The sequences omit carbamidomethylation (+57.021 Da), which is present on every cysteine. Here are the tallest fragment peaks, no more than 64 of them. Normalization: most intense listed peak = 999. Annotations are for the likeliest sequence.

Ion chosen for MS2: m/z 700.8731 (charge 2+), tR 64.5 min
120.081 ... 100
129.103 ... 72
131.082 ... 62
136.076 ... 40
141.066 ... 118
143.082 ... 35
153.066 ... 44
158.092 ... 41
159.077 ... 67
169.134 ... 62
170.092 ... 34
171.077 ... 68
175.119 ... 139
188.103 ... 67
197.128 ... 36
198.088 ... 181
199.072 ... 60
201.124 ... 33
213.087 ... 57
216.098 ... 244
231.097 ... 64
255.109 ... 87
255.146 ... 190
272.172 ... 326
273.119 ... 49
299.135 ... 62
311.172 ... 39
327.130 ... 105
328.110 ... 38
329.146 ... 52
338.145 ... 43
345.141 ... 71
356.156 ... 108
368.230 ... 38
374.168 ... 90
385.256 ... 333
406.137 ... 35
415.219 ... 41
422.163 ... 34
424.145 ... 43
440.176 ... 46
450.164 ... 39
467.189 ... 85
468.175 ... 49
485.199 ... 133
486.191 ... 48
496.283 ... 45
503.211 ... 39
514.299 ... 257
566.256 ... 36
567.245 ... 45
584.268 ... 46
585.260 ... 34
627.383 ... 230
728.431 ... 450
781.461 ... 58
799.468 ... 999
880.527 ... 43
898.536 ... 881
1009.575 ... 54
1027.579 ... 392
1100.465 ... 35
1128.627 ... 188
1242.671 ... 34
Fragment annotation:
- y1, 175.119
- y2, 272.172
- y3, 385.256
- y4, 514.299
- y5, 627.383
- y6, 728.431
- y7, 799.468
- y8, 898.536
- y9, 1027.579
- y10, 1128.627
- y11, 1242.671
- b2, 159.077
- b3, 273.119
- b4, 374.168
- b5, 503.211
- y1-NH3, 158.092
- y2-NH3, 255.146
- y3-NH3, 368.230
- y4-H2O, 496.283
- y7-H2O, 781.461
- y8-H2O, 880.527
- y9-H2O, 1009.575
- b2-H2O, 141.066
- b3-H2O, 255.109
- b4-H2O, 356.156
- b5-H2O, 485.199
- b6-H2O, 584.268
- a2, 131.082
- internal-TN-CO, 188.103
- internal-TN-H2O, 198.088
- internal-TE-H2O, 213.087
- internal-TN, 216.098
- internal-TE, 231.097
- internal-NTE-H2O, 327.130
- internal-NTE, 345.141
- internal-ATIE, 415.219
Matches:
- GTNTEVATIELPR: near certain
Chemical formula: C59H101N17O22 | Calculated mass: 1399.7307 Da | Precursor mass error: +0.7 ppm | Matched intensity: 82% | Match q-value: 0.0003 | Order taken from the database: G1-T2

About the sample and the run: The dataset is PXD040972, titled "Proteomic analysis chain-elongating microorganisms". Sample details: organism: Clostridium kluyveri-dominated enrichment culture; material: cell pellet; medium: mineral medium. Proteins were digested with trypsin. Instrument: Q Exactive (fragmentation by HCD).